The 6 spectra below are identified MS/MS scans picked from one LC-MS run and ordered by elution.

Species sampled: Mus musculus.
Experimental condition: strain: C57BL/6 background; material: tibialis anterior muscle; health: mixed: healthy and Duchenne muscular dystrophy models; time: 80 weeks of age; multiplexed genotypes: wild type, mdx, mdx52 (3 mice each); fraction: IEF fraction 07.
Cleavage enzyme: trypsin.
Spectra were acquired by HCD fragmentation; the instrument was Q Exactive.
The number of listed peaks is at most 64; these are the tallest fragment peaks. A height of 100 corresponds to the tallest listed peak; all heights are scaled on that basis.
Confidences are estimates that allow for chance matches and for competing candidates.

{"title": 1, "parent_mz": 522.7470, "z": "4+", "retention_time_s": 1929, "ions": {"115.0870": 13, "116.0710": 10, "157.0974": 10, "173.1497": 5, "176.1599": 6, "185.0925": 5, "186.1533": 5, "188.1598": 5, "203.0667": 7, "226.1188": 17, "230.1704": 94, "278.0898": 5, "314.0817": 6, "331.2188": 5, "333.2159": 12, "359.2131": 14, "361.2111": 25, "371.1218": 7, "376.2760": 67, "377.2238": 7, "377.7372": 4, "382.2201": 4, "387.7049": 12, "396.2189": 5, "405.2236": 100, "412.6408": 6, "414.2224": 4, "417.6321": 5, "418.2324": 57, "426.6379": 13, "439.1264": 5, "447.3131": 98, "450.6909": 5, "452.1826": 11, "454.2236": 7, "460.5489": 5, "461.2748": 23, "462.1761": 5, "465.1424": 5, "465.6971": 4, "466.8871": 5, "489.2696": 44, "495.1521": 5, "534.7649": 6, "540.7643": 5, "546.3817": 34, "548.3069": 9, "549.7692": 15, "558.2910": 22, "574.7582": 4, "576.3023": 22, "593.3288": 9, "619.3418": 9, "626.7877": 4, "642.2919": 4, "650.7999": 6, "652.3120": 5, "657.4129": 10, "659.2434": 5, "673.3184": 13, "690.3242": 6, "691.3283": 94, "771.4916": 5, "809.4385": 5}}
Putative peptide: [TMT6plex]-MGASDPSDSSDPQVAK[TMT6plex] with a calcium ion in place of two protons (+37.947 Da) (unlocalised)
Confidence in the match: 0.90
Source protein: Titin (Ttn, A2ASS6)
What each peak is: y2 (447.3131) | cleaved tag (230.1704) | b5 (691.3283) | y1 (376.2760) | b2 (418.2324) | b3 (489.2696) | y3 (546.3817) | b1 (361.2111) | a3 (461.2748) | b4-H2O (558.2910) | b4 (576.3023) | internal PQ (226.1188) | y8++ (549.7692) | b5-H2O (673.3184) | a1 (333.2159) | internal PS-CO (157.0974) | y4-NH3 (657.4129) | a4 (548.3069) | y6-NH3++ (454.2236) | internal SD (203.0667) | y11-H2O++ (690.3242) | y10++ (650.7999) | internal PS (185.0925) | y8-H2O++ (540.7643) | y5 (771.4916) | y10-NH3++ (642.2919) | y5-NH3++ (377.7372)

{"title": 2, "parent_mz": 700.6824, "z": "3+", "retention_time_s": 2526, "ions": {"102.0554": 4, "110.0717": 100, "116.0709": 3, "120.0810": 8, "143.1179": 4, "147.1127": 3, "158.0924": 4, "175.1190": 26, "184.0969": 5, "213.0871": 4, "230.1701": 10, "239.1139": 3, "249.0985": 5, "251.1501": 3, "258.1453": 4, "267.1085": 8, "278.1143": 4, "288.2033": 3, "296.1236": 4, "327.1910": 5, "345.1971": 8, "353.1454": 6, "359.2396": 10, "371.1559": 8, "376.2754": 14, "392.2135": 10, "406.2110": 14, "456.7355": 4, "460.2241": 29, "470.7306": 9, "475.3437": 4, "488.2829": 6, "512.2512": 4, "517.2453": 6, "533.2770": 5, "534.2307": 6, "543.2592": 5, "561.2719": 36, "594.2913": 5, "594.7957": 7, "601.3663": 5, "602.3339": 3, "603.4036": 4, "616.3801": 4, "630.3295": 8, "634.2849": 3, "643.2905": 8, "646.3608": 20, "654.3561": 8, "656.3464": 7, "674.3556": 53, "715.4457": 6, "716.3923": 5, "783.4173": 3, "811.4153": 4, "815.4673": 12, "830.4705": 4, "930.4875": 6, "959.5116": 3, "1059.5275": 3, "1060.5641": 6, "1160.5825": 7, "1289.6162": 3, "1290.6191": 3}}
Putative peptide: [TMT6plex]-DDTLHETEDVK[Succinyl]EAIR
Confidence in the match: 0.90
Chemical formula: C85[13C]4H143N22[15N]O35
Explained intensity: 72%
Source protein: Cytochrome b-c1 complex subunit 7 (Uqcrb, Q9D855)
What each peak is: imm. H (110.0717) | b4 (674.3556) | b3 (561.2719) | b2 (460.2241) | y1 (175.1190) | a4 (646.3608) | b5++ (406.2110) | y6 (815.4673) | y3 (359.2396) | cleaved tag (230.1701) | b6++ (470.7306) | b9++ (643.2905) | internal HE (267.1085) | b1 (345.1971) | b4-H2O (656.3464) | y9 (1160.5825) | y4 (488.2829) | y7 (930.4875) | b3-H2O (543.2592) | y5 (716.3923) | internal HE-H2O (249.0985) | a3 (533.2770) | y1-NH3 (158.0924) | b5 (811.4153) | imm. E (102.0554) | b7-H2O++ (512.2512) | internal HE-CO (239.1139) | y2 (288.2033) | internal LH (251.1501) | y8 (1059.5275) | y10 M+1 (1290.6191) | b9-H2O++ (634.2849) | y10 (1289.6162) | a5 (783.4173)

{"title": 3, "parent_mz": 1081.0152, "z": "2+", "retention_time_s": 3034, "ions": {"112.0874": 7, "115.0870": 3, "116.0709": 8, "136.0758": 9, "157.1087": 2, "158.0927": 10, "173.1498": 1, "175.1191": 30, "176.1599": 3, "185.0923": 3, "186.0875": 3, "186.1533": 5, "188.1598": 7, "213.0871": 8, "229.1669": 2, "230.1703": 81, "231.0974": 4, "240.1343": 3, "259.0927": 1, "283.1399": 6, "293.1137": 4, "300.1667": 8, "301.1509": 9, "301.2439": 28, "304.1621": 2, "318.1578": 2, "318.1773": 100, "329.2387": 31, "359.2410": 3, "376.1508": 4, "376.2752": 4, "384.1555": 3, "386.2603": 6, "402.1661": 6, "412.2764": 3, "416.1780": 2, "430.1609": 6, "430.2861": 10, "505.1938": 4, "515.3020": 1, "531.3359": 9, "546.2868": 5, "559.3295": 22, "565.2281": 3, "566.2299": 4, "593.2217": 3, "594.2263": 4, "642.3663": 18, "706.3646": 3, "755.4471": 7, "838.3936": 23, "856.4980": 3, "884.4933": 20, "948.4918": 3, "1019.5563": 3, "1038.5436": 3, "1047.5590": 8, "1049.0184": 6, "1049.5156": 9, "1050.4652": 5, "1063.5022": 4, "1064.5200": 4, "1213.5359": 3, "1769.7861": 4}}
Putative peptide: [TMT6plex]-VTEM[Oxidation]LEYPDYELDE[Methyl]R
Confidence in the match: 0.90
Chemical formula: C92[13C]4H146N19[15N]O34S
Explained intensity: 82%
Source protein: Titin (Ttn, A2ASS6)
What each peak is: y2 (318.1773) | cleaved tag (230.1703) | b1 (329.2387) | y1 (175.1191) | a1 (301.2439) | y6 (838.3936) | b3 (559.3295) | b6-CH4SO (884.4933) | b4-CH4SO (642.3663) | b2 (430.2861) | y1-NH3 (158.0927) | a3 (531.3359) | precursor-CH4SO++ M+1 (1049.5156) | imm. Y (136.0758) | y2-NH3 (301.1509) | internal PD (213.0871) | y2-H2O (300.1667) | b7-CH4SO (1047.5590) | b5-CH4SO (755.4471) | imm. R-NH3 (112.0874) | precursor-CH4SO++ (1049.0184) | y8 (1050.4652) | y4 (546.2868) | internal YPD (376.1508) | internal EY (293.1137) | internal TE (231.0974) | internal EYPD (505.1938) | b2-H2O (412.2764) | b6 (948.4918) | y9 (1213.5359) | b4 (706.3646) | internal PD-CO (185.0923) | y1-H2O (157.1087) | y3-NH3 (416.1780) | internal DE[Methyl] (259.0927)

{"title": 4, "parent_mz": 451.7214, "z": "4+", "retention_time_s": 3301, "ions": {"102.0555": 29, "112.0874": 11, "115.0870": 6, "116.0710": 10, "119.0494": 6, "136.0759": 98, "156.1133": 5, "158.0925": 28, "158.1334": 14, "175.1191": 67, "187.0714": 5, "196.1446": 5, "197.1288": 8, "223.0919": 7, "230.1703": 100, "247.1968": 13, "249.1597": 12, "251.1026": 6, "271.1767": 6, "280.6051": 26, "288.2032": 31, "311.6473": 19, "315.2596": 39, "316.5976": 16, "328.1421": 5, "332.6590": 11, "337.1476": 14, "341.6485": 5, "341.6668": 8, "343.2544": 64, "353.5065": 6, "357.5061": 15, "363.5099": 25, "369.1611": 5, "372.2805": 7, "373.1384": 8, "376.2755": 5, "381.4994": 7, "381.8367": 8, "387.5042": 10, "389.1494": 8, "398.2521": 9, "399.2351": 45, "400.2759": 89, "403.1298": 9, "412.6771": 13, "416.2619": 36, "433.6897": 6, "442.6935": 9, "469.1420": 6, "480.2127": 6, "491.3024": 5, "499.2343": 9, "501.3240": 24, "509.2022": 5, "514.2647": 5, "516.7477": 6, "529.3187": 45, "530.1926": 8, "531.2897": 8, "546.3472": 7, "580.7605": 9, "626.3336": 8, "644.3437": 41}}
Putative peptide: [TMT6plex]-IGEDYISDLDQLR and a calcium ion in place of two protons (+37.947 Da), position not fixed by the fragments
Confidence in the match: 0.90
Source protein: Glycogen phosphorylase, muscle form (Pygm, Q9WUB3)
What each peak is: cleaved tag (230.1703) | imm. Y (136.0759) | b2 (400.2759) | y1 (175.1191) | b1 (343.2544) | b3 (529.3187) | y3-NH3 (399.2351) | b4 (644.3437) | a1 (315.2596) | y3 (416.2619) | y2 (288.2032) | imm. E (102.0555) | y1-NH3 (158.0925) | a3 (501.3240) | y5-H2O++ (332.6590) | imm. R-NH3 (112.0874) | y7++ (442.6935) | y3-H2O (398.2521) | y8++ (499.2343) | y5++ (341.6668) | b4-H2O (626.3336) | a2 (372.2805) | y2-NH3 (271.1767) | y7-H2O++ (433.6897) | internal GE (187.0714)

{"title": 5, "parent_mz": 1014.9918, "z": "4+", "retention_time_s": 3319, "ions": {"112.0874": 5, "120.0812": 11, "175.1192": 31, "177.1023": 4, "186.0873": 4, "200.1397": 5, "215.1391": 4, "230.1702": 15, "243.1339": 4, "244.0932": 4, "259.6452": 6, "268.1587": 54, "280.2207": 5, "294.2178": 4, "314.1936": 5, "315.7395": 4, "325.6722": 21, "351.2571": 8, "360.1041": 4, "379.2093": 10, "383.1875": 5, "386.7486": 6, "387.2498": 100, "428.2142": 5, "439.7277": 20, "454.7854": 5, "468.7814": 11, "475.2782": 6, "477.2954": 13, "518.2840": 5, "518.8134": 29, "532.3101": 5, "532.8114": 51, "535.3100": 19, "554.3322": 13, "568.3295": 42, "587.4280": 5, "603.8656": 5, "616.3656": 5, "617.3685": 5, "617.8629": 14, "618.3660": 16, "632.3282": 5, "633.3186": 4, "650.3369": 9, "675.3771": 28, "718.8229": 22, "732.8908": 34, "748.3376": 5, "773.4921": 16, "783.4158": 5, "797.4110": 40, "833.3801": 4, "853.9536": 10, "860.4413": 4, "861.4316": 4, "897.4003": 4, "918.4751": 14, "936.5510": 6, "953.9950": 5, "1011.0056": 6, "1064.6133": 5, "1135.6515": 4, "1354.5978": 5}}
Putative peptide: [TMT6plex]-K[TMT6plex]ADYQAVDDEIEANIEEIDANEEDIDDGFRR picked at isotope +1
Confidence in the match: 0.90
Chemical formula: C166[13C]8H269N43[15N]2O66
Explained intensity: 82%
What each peak is: b3++ (387.2498) | y4++ (268.1587) | b5++ (532.8114) | b6++ (568.3295) | b10++ (797.4110) | b9++ (732.8908) | y1 (175.1192) | b8++ (675.3771) | y12++ (718.8229) | y5++ (325.6722) | y7++ (439.7277) | y4 (535.3100) | b3 (773.4921) | b7++ M+1 (618.3660) | cleaved tag (230.1702) | b7++ (617.8629) | b12++ (918.4751) | b4++ (468.7814) | imm. F (120.0812) | b11++ (853.9536) | y5 (650.3369) | b14++ (1011.0056) | b4 (936.5510) | y4-NH3++ (259.6452) | y4-NH3 (518.2840) | imm. R-NH3 (112.0874) | b13++ (953.9950) | b1 (587.4280) | y5-H2O (632.3282) | y6-NH3 (748.3376) | b5 (1064.6133) | y6++ (383.1875) | internal IEAN (428.2142) | y2-NH3 (314.1936) | internal NE (244.0932) | y15++ (897.4003) | b6 (1135.6515) | internal DDE (360.1041) | y7-H2O (860.4413) | b1++ (294.2178) | internal AN (186.0873) | internal EI (243.1339) | internal EI-CO (215.1391)

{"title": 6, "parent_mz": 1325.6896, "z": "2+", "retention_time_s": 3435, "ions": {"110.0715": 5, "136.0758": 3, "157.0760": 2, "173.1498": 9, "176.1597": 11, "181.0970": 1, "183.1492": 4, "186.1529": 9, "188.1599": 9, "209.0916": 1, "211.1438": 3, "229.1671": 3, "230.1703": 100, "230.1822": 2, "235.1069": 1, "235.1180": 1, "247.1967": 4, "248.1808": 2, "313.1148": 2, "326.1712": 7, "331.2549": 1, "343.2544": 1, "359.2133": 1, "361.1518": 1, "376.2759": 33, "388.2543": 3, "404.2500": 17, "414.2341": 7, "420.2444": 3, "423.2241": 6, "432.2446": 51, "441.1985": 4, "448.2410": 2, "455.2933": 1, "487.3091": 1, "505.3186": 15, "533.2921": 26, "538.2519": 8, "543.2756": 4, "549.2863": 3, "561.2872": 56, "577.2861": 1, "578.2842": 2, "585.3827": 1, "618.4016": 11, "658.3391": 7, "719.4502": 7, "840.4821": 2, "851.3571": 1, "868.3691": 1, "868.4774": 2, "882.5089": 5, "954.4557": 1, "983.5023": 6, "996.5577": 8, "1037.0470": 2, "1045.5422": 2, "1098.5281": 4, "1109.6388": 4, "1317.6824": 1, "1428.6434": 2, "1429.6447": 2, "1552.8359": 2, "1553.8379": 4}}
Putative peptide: [TMT6plex]-W[Oxidation]EPPLDDGGSEIINYTLEK[TMT6plex]
Confidence in the match: 0.90
Chemical formula: C114[13C]8H186N24[15N]2O39
Explained intensity: 80%
Source protein: Titin (Ttn, A2ASS6)
What each peak is: cleaved tag (230.1703) | b2 (561.2872) | b1 (432.2446) | y1 (376.2759) | a2 (533.2921) | a1 (404.2500) | y2 (505.3186) | y3 (618.4016) | internal PPLDD (538.2519) | y6 (996.5577) | b3 (658.3391) | y4 (719.4502) | internal PLD (326.1712) | b6 (983.5023) | internal PPLD (423.2241) | y5 (882.5089) | b7 (1098.5281) | internal PL-CO (183.1492) | y7 (1109.6388) | b2-H2O (543.2756) | internal PLDD (441.1985) | imm. Y (136.0758) | internal PL (211.1438) | y17++ (1045.5422) | b11 M+1 (1429.6447) | y12 (1552.8359) | a5 (840.4821) | b11 (1428.6434) | b5 (868.4774) | y2-H2O (487.3091)